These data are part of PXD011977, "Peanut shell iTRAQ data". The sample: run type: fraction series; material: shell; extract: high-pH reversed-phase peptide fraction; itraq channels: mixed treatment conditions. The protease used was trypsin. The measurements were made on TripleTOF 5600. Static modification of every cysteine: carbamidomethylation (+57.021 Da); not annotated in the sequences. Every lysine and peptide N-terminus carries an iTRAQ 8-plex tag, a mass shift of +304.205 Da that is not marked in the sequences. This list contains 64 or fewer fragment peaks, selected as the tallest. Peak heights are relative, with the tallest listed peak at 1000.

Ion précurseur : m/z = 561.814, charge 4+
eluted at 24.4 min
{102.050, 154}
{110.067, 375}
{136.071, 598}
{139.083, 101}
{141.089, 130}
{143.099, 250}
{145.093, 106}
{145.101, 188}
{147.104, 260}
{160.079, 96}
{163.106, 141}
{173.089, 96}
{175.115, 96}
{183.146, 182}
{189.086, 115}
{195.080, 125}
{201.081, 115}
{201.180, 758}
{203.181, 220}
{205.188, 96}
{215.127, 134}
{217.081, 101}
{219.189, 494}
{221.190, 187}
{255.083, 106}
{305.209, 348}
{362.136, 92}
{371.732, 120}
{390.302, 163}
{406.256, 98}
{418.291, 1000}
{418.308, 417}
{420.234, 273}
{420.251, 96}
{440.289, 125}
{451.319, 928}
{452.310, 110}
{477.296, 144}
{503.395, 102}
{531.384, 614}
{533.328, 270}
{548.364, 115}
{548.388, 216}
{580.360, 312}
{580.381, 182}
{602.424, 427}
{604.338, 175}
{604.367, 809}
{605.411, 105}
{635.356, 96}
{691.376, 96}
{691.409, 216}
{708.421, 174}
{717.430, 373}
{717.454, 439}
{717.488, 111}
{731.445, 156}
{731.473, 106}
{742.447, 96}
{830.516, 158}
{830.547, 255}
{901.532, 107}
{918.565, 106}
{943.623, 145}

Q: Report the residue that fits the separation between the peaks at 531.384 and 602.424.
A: The observed gap, 71.040, agrees with the residue mass of alanine (A), 71.037.

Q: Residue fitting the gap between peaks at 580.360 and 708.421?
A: Subtraction gives 128.061, which matches the residue mass of glutamine (Q) (128.059).

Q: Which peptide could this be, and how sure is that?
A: LIAEESYDTPIQEK 99%

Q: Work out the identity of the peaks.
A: 390.302: a1 | 418.291: b1 | 451.319: y1 | 503.395: a2 | 531.384: b2 | 580.360: y2 | 602.424: b3 | 708.421: y3 | 731.473: b4 | 901.532: y5-NH3 | 918.565: y5

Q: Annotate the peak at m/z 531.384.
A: For m/z 531.384, the assignment is b2: the first 2 residues (LI), charge 1+.

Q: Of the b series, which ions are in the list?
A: b1, b2, b3 and b4.